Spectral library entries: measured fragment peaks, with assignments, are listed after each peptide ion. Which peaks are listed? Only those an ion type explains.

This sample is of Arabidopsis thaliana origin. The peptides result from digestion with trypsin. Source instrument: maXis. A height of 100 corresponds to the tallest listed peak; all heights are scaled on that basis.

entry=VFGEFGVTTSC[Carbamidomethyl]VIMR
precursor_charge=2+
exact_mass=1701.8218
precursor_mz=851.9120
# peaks
> 247.142, 7 "b2+"
> 304.161, 18 "b3+"
> 334.136, 18 "internal FGE"
> 405.210, 15 "a4+"
> 419.238, 8 "y3+"
> 433.207, 35 "b4+"
> 580.273, 10 "b5+"
> 609.304, 11 "a6+"
> 635.815, 7 "y11++"
> 637.293, 16 "b6+"
> 678.340, 17 "y5+"
> 736.365, 21 "b7+"
> 765.366, 19 "y6+"
> 866.417, 28 "y7+"
> 967.464, 100 "y8+"
> 1066.536, 22 "y9+"
> 1123.552, 81 "y10+"
> 1270.624, 45 "y11+"
> 1456.685, 29 "y13+"
$$$$
Est. probability: 0.90